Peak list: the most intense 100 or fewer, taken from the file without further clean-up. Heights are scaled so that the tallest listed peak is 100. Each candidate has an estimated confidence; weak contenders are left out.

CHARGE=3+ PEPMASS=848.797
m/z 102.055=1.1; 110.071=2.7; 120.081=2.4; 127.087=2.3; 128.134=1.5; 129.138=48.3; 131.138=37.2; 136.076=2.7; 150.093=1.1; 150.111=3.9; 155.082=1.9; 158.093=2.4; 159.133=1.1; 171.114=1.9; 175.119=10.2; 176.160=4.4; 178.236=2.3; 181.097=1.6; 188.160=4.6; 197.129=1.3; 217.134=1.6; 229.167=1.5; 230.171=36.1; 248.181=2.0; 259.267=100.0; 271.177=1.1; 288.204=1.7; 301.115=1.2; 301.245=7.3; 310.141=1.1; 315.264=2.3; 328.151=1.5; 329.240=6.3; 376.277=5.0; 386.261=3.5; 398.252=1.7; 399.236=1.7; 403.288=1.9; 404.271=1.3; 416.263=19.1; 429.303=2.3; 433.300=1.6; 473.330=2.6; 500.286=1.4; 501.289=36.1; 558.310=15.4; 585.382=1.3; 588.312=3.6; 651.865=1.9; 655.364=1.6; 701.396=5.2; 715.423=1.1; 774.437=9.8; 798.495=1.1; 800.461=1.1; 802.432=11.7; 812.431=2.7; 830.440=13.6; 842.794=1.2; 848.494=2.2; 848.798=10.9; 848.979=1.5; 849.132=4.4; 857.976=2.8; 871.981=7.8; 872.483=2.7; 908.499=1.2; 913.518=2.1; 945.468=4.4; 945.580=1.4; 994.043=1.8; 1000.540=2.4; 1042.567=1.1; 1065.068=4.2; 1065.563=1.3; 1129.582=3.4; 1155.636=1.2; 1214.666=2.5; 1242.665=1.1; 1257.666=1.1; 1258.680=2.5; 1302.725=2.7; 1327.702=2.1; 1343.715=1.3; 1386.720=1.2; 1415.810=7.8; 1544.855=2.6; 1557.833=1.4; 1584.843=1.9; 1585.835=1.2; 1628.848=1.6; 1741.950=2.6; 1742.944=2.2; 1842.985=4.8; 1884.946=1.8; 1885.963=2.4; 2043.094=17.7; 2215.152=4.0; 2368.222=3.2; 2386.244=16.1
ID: [TMT6plex]-VGDGPFPTELK[TMT6plex]DEIGDQIR
Probability: 0.99
Monoisotopic mass: 2543.3637 Da; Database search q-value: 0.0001; Source protein: Adenylosuccinate synthetase (purA, P29726); Position in protein: 272-290; Organism: Bacillus subtilis; Neutral mass: 2543.369 Da
Peak identities:
129.138: tag reporter
131.138: tag reporter
501.289: b3
230.171: cleaved tag
416.263: y3
558.310: b4
830.440: y7
802.432: b6
848.798: precursor^3+
175.119: y1
774.437: a6
871.981: y13^2+
1415.810: y10
301.245: a1
329.240: b1
701.396: y6
849.132: precursor^3+ iso1
945.468: y8
1065.068: b16^2+
588.312: y5
386.261: b2
1129.582: b9
857.976: b12^2+
872.483: y13^2+ iso1
812.431: y7-18
1302.725: y9
1544.855: y11
1214.666: a10
120.081: imm(F)
158.093: y1-17
1000.540: b8
127.087: int. GP-28
913.518: int. PTELK[TMT6plex]D
155.082: int. GP
651.865: y9^2+
171.114: int. IG
994.043: y15^2+
399.236: y3-17
288.204: y2
398.252: y3-18
655.364: b5
328.151: int. PTE
128.134: tag reporter
1065.563: b16^2+ iso1
301.115: int. GDQ
842.794: precursor-18^3+
310.141: int. PTE-18
715.423: int. ELK[TMT6plex]D
800.461: b11^2+
1242.665: b10
271.177: y2-17
102.055: imm(E)
798.495: int. PTELK[TMT6plex]

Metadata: Organism of origin: Bacillus subtilis PY79. Experimental condition: strain: PY79; material: mature spores; extract: high pH reversed-phase peptide fraction; fraction: 3. The proteins had been digested by trypsin. What were the spectra measured on? Orbitrap Fusion.